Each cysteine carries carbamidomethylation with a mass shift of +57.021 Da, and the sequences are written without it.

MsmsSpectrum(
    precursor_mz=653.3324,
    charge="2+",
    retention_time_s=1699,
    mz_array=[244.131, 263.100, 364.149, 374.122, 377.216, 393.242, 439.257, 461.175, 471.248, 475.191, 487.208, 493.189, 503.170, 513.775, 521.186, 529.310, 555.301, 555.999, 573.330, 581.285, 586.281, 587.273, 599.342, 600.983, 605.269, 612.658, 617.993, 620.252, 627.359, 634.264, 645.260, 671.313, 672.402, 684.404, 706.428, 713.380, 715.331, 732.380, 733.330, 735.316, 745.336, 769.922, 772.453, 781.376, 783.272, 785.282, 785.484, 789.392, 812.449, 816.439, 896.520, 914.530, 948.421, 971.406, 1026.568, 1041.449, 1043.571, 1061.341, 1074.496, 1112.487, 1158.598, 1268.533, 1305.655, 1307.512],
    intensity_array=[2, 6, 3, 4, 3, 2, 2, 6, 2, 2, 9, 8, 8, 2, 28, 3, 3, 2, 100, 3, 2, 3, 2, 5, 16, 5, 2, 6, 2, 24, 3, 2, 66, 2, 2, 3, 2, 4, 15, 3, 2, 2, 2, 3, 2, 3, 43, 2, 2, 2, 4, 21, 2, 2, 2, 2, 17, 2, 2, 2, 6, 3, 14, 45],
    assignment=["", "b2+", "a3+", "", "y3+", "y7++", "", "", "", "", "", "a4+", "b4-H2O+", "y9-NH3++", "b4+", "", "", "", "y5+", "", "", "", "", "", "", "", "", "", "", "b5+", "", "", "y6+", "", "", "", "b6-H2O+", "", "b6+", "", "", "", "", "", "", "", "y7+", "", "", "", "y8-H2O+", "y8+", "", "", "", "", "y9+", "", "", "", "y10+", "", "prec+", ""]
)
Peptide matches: {"FDEEIVPVTTR": "firm"}
PTMs: none
Chemical formula: C58H92N14O20
Calculated mass: 1304.6612 Da
Precursor mass error: -8.4 ppm
Intensity explained: 67%
Backbone bonds with an ion: 7 of 10
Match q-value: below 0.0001
Species: Periconia digitata
Neutral mass: 1304.650 Da
Order not fixed by the main ion series: P7-V8, T9-R11

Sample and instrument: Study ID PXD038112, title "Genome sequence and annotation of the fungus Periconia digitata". Species of origin: Periconia digitata. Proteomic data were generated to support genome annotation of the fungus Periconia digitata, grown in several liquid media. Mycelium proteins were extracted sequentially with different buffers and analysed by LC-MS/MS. Experimental condition: strain: Y3 (CNCM I-4278); material: mycelium. Peptides were produced with trypsin as the protease. What were the spectra measured on? timsTOF Pro.